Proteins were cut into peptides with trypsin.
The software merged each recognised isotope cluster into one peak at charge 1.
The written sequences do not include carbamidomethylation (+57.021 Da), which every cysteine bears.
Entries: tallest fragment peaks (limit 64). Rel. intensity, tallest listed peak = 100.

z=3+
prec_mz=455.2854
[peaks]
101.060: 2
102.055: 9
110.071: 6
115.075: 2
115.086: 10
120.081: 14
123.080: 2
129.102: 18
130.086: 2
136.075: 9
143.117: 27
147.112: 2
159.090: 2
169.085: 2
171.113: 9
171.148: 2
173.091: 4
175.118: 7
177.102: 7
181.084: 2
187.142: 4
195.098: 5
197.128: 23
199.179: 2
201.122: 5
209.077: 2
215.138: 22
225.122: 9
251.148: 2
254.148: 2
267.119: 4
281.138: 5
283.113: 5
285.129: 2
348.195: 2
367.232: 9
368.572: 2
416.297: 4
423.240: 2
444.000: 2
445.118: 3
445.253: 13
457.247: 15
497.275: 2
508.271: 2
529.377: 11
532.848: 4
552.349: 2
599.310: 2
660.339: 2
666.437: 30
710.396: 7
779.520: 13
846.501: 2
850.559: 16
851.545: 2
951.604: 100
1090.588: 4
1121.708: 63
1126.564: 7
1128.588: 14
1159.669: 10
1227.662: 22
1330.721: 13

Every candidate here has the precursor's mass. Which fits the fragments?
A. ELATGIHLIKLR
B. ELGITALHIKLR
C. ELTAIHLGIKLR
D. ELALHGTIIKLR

B (ELGITALHIKLR). Number of matched b and y ions: 5 for A, 9 for B, 4 for C and 4 for D.

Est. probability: 99%
Peak labels:
a1: 102.055
immonium H: 110.071
int. LG-CO: 143.117
int. LG: 171.113
int. TA: 173.091
y1: 175.118
a2: 215.138
b2-H2O: 225.122
int. LH: 251.148
y3: 416.297
y4: 529.377
y9^2: 532.848
y10-H2O^2: 552.349
y5: 666.437
y6: 779.520
y7: 850.559
y8: 951.604
y10: 1121.708